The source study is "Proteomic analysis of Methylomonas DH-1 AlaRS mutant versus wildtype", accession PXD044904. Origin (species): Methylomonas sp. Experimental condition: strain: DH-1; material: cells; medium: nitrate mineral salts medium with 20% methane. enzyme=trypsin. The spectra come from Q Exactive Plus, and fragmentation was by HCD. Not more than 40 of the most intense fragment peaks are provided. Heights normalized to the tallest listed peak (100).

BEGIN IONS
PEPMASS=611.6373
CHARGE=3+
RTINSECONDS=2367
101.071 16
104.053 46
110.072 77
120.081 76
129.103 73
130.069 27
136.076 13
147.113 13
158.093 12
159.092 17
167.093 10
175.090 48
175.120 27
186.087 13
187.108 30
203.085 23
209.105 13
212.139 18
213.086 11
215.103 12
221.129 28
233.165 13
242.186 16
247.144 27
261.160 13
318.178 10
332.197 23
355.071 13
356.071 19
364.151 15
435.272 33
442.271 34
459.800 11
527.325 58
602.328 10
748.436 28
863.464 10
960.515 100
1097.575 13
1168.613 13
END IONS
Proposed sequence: MATFDVAHPDVVDFIR
Match confidence: 99%
Other candidates: nothing close
Modifications: none | Molecular formula: C83H125N21O24S | Calculated mass: 1831.8927 Da | Error: -1.4 ppm | Matched intensity: 58% | Bonds covered: 8 of 15 | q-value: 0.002
Matched peaks:
  960.515 y8
  110.072 immonium H
  120.081 immonium F
  175.090 a2
  104.053 immonium M
  435.272 y3
  187.108 internal-DV-CO
  748.436 y6
  175.120 y1
  203.085 b2
  364.151 internal-TFD
  261.160 internal-FI
  1097.575 y9
  209.105 internal-AH
  1168.613 y10
  233.165 internal-FI-CO
  215.103 internal-DV
  158.093 y1-NH3
  213.086 internal-PD
  863.464 y7